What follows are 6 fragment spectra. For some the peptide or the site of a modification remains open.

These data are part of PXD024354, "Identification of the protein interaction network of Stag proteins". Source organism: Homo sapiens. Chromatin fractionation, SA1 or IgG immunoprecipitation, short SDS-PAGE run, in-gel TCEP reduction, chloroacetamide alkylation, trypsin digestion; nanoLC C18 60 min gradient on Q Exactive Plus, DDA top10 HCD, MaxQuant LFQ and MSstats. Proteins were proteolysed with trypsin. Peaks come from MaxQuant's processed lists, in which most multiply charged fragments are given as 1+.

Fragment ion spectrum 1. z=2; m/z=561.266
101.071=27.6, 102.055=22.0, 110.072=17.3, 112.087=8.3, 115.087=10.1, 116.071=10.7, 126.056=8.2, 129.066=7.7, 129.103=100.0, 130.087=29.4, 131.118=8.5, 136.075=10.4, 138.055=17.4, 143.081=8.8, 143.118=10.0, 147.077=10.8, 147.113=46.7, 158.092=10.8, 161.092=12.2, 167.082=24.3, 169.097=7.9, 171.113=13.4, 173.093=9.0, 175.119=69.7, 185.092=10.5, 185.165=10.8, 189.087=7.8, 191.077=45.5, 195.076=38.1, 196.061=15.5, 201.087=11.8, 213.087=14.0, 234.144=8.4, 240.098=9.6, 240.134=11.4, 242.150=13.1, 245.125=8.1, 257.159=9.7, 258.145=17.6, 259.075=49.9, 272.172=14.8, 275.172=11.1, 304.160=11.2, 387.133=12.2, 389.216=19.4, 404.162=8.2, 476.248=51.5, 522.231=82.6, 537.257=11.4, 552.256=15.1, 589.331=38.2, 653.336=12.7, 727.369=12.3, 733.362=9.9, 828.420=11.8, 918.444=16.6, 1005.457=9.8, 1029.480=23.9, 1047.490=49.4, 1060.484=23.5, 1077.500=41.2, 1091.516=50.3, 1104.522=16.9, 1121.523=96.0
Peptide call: EM(+15.99)QQLSGGQK - confident
PTMs: oxidation on M2 | Formula: C44H76N14O18S | Share of listed intensity explained: 40% | Bonds covered: 5 of 9 | Order not shown by the fragments: E1-Q4
Peak labels:
101.071=27.6 (imm. Q), 102.055=22.0 (a1), 110.072=17.3 (?), 112.087=8.3 (?), 115.087=10.1 (?), 116.071=10.7 (?), 126.056=8.2 (?), 129.066=7.7 (?), 129.103=100.0 (y1-H2O), 130.087=29.4 (y1-NH3), 131.118=8.5 (?), 136.075=10.4 (?), 138.055=17.4 (?), 143.081=8.8 (?), 143.118=10.0 (?), 147.077=10.8 (?), 147.113=46.7 (y1), 158.092=10.8 (?), 161.092=12.2 (?), 167.082=24.3 (?), 169.097=7.9 (?), 171.113=13.4 (?), 173.093=9.0 (?), 175.119=69.7 (?), 185.092=10.5 (?), 185.165=10.8 (?), 189.087=7.8 (?), 191.077=45.5 (?), 195.076=38.1 (?), 196.061=15.5 (?), 201.087=11.8 (?), 213.087=14.0 (b2-CH4SO), 234.144=8.4 (?), 240.098=9.6 (?), 240.134=11.4 (?), 242.150=13.1 (?), 245.125=8.1 (?), 257.159=9.7 (?), 258.145=17.6 (y2-NH3), 259.075=49.9 (b2-H2O), 272.172=14.8 (?), 275.172=11.1 (y2), 304.160=11.2 (?), 387.133=12.2 (b3-H2O), 389.216=19.4 (y4), 404.162=8.2 (internal M(+15.99)QQ), 476.248=51.5 (y5), 522.231=82.6 (?), 537.257=11.4 (?), 552.256=15.1 (parent-H2O^2+), 589.331=38.2 (y6), 653.336=12.7 (?), 727.369=12.3 (?), 733.362=9.9 (?), 828.420=11.8 (y8-NH3), 918.444=16.6 (?), 1005.457=9.8 (?), 1029.480=23.9 (?), 1047.490=49.4 (?), 1060.484=23.5 (?), 1077.500=41.2 (?), 1091.516=50.3 (?), 1104.522=16.9 (?), 1121.523=96.0 (parent)

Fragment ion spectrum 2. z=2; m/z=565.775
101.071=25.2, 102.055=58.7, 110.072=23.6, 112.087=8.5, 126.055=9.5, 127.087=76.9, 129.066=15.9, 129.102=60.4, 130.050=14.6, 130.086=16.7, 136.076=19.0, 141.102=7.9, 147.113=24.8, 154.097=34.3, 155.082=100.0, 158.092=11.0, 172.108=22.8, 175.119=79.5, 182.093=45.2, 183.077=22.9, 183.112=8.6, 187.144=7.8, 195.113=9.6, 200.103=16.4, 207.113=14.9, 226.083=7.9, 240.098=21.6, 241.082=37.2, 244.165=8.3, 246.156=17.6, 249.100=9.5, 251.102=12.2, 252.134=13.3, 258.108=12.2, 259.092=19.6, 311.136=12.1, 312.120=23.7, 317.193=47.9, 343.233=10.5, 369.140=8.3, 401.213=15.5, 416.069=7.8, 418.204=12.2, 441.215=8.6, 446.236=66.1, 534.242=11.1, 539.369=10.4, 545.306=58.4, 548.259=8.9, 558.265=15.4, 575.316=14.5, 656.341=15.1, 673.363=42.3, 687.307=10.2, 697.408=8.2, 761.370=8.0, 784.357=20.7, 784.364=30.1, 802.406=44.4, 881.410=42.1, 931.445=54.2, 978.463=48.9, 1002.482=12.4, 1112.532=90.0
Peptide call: QAEEQVEAAR - confident
PTMs: none | Formula: C45H75N15O19 | Share of listed intensity explained: 41% | Bonds covered: 9 of 9 | Order not shown by the fragments: none
Peak labels:
101.071=25.2 (a1), 102.055=58.7 (imm. E), 110.072=23.6 (?), 112.087=8.5 (imm. R-NH3), 126.055=9.5 (?), 127.087=76.9 (?), 129.066=15.9 (?), 129.102=60.4 (?), 130.050=14.6 (?), 130.086=16.7 (?), 136.076=19.0 (?), 141.102=7.9 (?), 147.113=24.8 (?), 154.097=34.3 (?), 155.082=100.0 (?), 158.092=11.0 (y1-NH3), 172.108=22.8 (a2), 175.119=79.5 (y1), 182.093=45.2 (b2-H2O), 183.077=22.9 (b2-NH3), 183.112=8.6 (?), 187.144=7.8 (?), 195.113=9.6 (?), 200.103=16.4 (b2), 207.113=14.9 (?), 226.083=7.9 (?), 240.098=21.6 (?), 241.082=37.2 (?), 244.165=8.3 (?), 246.156=17.6 (y2), 249.100=9.5 (?), 251.102=12.2 (?), 252.134=13.3 (?), 258.108=12.2 (?), 259.092=19.6 (?), 311.136=12.1 (b3-H2O), 312.120=23.7 (b3-NH3), 317.193=47.9 (y3), 343.233=10.5 (?), 369.140=8.3 (?), 401.213=15.5 (?), 416.069=7.8 (?), 418.204=12.2 (?), 441.215=8.6 (?), 446.236=66.1 (y4), 534.242=11.1 (?), 539.369=10.4 (?), 545.306=58.4 (y5), 548.259=8.9 (?), 558.265=15.4 (?), 575.316=14.5 (?), 656.341=15.1 (y6-NH3), 673.363=42.3 (y6), 687.307=10.2 (?), 697.408=8.2 (?), 761.370=8.0 (?), 784.357=20.7 (?), 784.364=30.1 (?), 802.406=44.4 (y7), 881.410=42.1 (?), 931.445=54.2 (y8), 978.463=48.9 (?), 1002.482=12.4 (y9), 1112.532=90.0 (?)

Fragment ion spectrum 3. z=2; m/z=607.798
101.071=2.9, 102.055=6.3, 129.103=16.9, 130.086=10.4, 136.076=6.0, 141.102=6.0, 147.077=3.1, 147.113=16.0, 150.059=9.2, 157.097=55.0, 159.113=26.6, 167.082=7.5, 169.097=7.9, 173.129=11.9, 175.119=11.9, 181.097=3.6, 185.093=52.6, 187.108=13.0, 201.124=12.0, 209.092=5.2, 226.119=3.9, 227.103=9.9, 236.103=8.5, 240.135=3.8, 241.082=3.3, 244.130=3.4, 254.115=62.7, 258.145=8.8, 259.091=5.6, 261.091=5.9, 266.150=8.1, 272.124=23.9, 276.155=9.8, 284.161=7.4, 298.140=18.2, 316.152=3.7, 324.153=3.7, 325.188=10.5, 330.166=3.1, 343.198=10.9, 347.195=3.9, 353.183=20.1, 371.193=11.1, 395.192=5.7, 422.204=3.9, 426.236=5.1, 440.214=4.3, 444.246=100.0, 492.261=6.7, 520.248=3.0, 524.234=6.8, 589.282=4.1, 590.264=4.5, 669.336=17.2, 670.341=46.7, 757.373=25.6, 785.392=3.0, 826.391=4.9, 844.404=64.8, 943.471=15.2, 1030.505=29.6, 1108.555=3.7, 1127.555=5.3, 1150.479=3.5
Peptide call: SPSVSSPEPAEK - confident
PTMs: none | Formula: C51H83N13O21 | Share of listed intensity explained: 83% | Bonds covered: 10 of 11 | Order not shown by the fragments: P7-E8
Peak labels:
101.071=2.9 (?), 102.055=6.3 (imm. E), 129.103=16.9 (y1-H2O), 130.086=10.4 (y1-NH3), 136.076=6.0 (?), 141.102=6.0 (internal PA-CO), 147.077=3.1 (?), 147.113=16.0 (y1), 150.059=9.2 (?), 157.097=55.0 (a2), 159.113=26.6 (internal SV-CO), 167.082=7.5 (b2-H2O), 169.097=7.9 (internal PA), 173.129=11.9 (?), 175.119=11.9 (?), 181.097=3.6 (?), 185.093=52.6 (b2), 187.108=13.0 (internal SV), 201.124=12.0 (?), 209.092=5.2 (internal PE-H2O), 226.119=3.9 (?), 227.103=9.9 (internal PE), 236.103=8.5 (?), 240.135=3.8 (?), 241.082=3.3 (?), 244.130=3.4 (a3), 254.115=62.7 (b3-H2O), 258.145=8.8 (y2-H2O), 259.091=5.6 (?), 261.091=5.9 (?), 266.150=8.1 (internal PSV-H2O), 272.124=23.9 (b3), 276.155=9.8 (y2), 284.161=7.4 (internal PSV), 298.140=18.2 (internal EPA), 316.152=3.7 (?), 324.153=3.7 (internal PEP), 325.188=10.5 (?), 330.166=3.1 (y3-NH3), 343.198=10.9 (a4), 347.195=3.9 (y3), 353.183=20.1 (b4-H2O), 371.193=11.1 (b4), 395.192=5.7 (internal PEPA), 422.204=3.9 (?), 426.236=5.1 (y4-H2O), 440.214=4.3 (b5-H2O), 444.246=100.0 (y4), 492.261=6.7 (?), 520.248=3.0 (?), 524.234=6.8 (internal PEPAE), 589.282=4.1 (?), 590.264=4.5 (?), 669.336=17.2 (?), 670.341=46.7 (y6), 757.373=25.6 (y7), 785.392=3.0 (?), 826.391=4.9 (y8-H2O), 844.404=64.8 (y8), 943.471=15.2 (y9), 1030.505=29.6 (y10), 1108.555=3.7 (?), 1127.555=5.3 (y11), 1150.479=3.5 (?)

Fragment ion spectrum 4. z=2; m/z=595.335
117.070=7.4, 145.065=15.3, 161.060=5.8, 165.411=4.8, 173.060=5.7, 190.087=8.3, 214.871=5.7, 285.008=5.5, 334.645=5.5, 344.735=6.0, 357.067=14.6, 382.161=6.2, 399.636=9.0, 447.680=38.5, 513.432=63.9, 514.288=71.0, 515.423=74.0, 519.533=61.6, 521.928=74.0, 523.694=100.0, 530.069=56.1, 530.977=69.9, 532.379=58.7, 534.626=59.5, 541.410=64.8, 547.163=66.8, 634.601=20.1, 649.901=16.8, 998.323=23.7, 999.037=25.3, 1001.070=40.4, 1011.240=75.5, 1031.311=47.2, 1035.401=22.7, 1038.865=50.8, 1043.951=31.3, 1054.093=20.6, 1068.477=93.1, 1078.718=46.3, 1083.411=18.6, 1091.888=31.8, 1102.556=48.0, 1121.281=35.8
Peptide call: ELSIAM(+15.99)QLLR - possible
Peak labels:
117.070=7.4 (?), 145.065=15.3 (?), 161.060=5.8 (?), 165.411=4.8 (?), 173.060=5.7 (?), 190.087=8.3 (?), 214.871=5.7 (?), 285.008=5.5 (?), 334.645=5.5 (?), 344.735=6.0 (?), 357.067=14.6 (?), 382.161=6.2 (?), 399.636=9.0 (?), 447.680=38.5 (?), 513.432=63.9 (?), 514.288=71.0 (b5), 515.423=74.0 (?), 519.533=61.6 (?), 521.928=74.0 (?), 523.694=100.0 (?), 530.069=56.1 (?), 530.977=69.9 (?), 532.379=58.7 (?), 534.626=59.5 (?), 541.410=64.8 (?), 547.163=66.8 (?), 634.601=20.1 (?), 649.901=16.8 (?), 998.323=23.7 (?), 999.037=25.3 (?), 1001.070=40.4 (?), 1011.240=75.5 (?), 1031.311=47.2 (?), 1035.401=22.7 (?), 1038.865=50.8 (?), 1043.951=31.3 (?), 1054.093=20.6 (?), 1068.477=93.1 (?), 1078.718=46.3 (?), 1083.411=18.6 (?), 1091.888=31.8 (?), 1102.556=48.0 (?), 1121.281=35.8 (?)

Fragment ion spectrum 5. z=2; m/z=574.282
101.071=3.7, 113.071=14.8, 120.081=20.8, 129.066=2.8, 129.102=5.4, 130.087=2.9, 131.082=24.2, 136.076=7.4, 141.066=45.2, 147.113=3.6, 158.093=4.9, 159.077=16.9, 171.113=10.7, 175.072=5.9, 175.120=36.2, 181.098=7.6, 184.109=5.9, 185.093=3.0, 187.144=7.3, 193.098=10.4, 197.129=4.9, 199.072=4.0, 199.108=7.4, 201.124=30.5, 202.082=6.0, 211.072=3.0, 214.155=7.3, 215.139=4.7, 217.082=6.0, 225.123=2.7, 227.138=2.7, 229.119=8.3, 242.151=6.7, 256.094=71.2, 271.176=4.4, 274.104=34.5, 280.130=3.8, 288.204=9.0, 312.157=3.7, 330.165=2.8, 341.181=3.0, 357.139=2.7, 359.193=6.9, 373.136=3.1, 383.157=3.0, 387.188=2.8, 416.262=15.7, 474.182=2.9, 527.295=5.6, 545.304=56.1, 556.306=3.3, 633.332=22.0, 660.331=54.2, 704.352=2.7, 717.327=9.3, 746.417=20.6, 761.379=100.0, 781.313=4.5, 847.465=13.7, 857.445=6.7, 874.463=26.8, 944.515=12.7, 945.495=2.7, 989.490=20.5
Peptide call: GTDLTDEQIR - confident
PTMs: none | Formula: C46H78N14O20 | Share of listed intensity explained: 73% | Bonds covered: 8 of 9 | Order not shown by the fragments: G1-T2
Peak labels:
101.071=3.7 (imm. Q), 113.071=14.8 (?), 120.081=20.8 (?), 129.066=2.8 (?), 129.102=5.4 (?), 130.087=2.9 (?), 131.082=24.2 (a2), 136.076=7.4 (?), 141.066=45.2 (b2-H2O), 147.113=3.6 (?), 158.093=4.9 (y1-NH3), 159.077=16.9 (b2), 171.113=10.7 (?), 175.072=5.9 (?), 175.120=36.2 (y1), 181.098=7.6 (?), 184.109=5.9 (?), 185.093=3.0 (?), 187.144=7.3 (internal LT-CO), 193.098=10.4 (?), 197.129=4.9 (internal LT-H2O), 199.072=4.0 (internal TD-H2O), 199.108=7.4 (?), 201.124=30.5 (internal DL-CO), 202.082=6.0 (?), 211.072=3.0 (?), 214.155=7.3 (internal QI-CO), 215.139=4.7 (internal LT), 217.082=6.0 (internal TD), 225.123=2.7 (?), 227.138=2.7 (?), 229.119=8.3 (internal DL), 242.151=6.7 (internal QI), 256.094=71.2 (b3-H2O), 271.176=4.4 (y2-NH3), 274.104=34.5 (b3), 280.130=3.8 (?), 288.204=9.0 (y2), 312.157=3.7 (internal TDL-H2O), 330.165=2.8 (internal TDL), 341.181=3.0 (?), 357.139=2.7 (?), 359.193=6.9 (a4), 373.136=3.1 (internal DEQ), 383.157=3.0 (?), 387.188=2.8 (b4), 416.262=15.7 (y3), 474.182=2.9 (internal TDEQ), 527.295=5.6 (y4-H2O), 545.304=56.1 (y4), 556.306=3.3 (?), 633.332=22.0 (?), 660.331=54.2 (y5), 704.352=2.7 (?), 717.327=9.3 (?), 746.417=20.6 (?), 761.379=100.0 (y6), 781.313=4.5 (?), 847.465=13.7 (?), 857.445=6.7 (?), 874.463=26.8 (y7), 944.515=12.7 (?), 945.495=2.7 (?), 989.490=20.5 (y8)

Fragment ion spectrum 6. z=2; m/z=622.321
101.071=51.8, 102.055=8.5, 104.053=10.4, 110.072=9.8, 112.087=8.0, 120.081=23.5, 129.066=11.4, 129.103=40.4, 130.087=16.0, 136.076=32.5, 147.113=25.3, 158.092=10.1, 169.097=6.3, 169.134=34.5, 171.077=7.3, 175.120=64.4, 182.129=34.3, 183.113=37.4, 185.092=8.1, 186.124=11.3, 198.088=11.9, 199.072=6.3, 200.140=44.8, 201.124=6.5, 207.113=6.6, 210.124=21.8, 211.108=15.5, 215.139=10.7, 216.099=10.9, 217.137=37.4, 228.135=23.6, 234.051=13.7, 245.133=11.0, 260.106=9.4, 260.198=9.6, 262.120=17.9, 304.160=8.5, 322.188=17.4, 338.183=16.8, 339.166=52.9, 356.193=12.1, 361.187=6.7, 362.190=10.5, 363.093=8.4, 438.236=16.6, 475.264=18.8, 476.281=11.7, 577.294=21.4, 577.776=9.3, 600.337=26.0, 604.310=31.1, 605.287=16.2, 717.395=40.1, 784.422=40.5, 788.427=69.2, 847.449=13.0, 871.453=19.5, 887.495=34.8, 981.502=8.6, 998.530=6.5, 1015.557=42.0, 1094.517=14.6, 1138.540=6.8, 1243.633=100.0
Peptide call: IMQSPSPENLK - probable
PTMs: none | Formula: C53H90N14O18S | Share of listed intensity explained: 29% | Bonds covered: 6 of 10 | Order not shown by the fragments: I1-M2, P5-S6, P7-N9
Peak labels:
101.071=51.8 (imm. Q), 102.055=8.5 (imm. E), 104.053=10.4 (imm. M), 110.072=9.8 (?), 112.087=8.0 (?), 120.081=23.5 (?), 129.066=11.4 (?), 129.103=40.4 (y1-H2O), 130.087=16.0 (y1-NH3), 136.076=32.5 (?), 147.113=25.3 (y1), 158.092=10.1 (?), 169.097=6.3 (?), 169.134=34.5 (?), 171.077=7.3 (?), 175.120=64.4 (?), 182.129=34.3 (?), 183.113=37.4 (?), 185.092=8.1 (?), 186.124=11.3 (?), 198.088=11.9 (?), 199.072=6.3 (?), 200.140=44.8 (?), 201.124=6.5 (?), 207.113=6.6 (?), 210.124=21.8 (?), 211.108=15.5 (?), 215.139=10.7 (?), 216.099=10.9 (?), 217.137=37.4 (a2), 228.135=23.6 (?), 234.051=13.7 (?), 245.133=11.0 (b2), 260.106=9.4 (?), 260.198=9.6 (y2), 262.120=17.9 (?), 304.160=8.5 (?), 322.188=17.4 (?), 338.183=16.8 (?), 339.166=52.9 (?), 356.193=12.1 (?), 361.187=6.7 (?), 362.190=10.5 (?), 363.093=8.4 (?), 438.236=16.6 (?), 475.264=18.8 (?), 476.281=11.7 (?), 577.294=21.4 (?), 577.776=9.3 (?), 600.337=26.0 (y5), 604.310=31.1 (?), 605.287=16.2 (?), 717.395=40.1 (?), 784.422=40.5 (y7), 788.427=69.2 (?), 847.449=13.0 (?), 871.453=19.5 (y8), 887.495=34.8 (?), 981.502=8.6 (y9-H2O), 998.530=6.5 (?), 1015.557=42.0 (?), 1094.517=14.6 (?), 1138.540=6.8 (?), 1243.633=100.0 (parent)